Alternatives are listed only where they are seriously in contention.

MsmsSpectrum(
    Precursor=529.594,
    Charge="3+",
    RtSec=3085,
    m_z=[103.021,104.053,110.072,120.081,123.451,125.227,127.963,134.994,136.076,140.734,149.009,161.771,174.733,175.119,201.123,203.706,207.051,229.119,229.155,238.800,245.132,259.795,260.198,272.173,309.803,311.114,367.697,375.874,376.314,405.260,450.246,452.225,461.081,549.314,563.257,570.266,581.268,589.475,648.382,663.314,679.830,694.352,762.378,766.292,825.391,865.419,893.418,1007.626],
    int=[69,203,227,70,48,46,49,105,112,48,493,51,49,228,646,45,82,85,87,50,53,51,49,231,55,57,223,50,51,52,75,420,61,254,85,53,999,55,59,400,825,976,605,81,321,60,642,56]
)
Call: DLYRDVMLENYR
Confidence in the match: 70%
Alternatives: N[Deamidated]LYRDVMLENYR 20%
Precursor neutral mass: 1585.760 Da
Fragment annotation (best match): 175.119 -> y(1), 452.225 -> y(3), 581.268 -> y(4), 694.352 -> y(5), 825.391 -> y(6), 679.830 -> y(10)^2+, 229.119 -> b(2), 663.314 -> b(5), 762.378 -> b(6), 893.418 -> b(7), 563.257 -> y(4)-18, 201.123 -> a(2), 865.419 -> a(7), 245.132 -> int. ML, 104.053 -> M immonium, 136.076 -> Y immonium

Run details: Species of origin: Homo sapiens. Digestion: trypsin. Tandem mass spectra were obtained by HCD.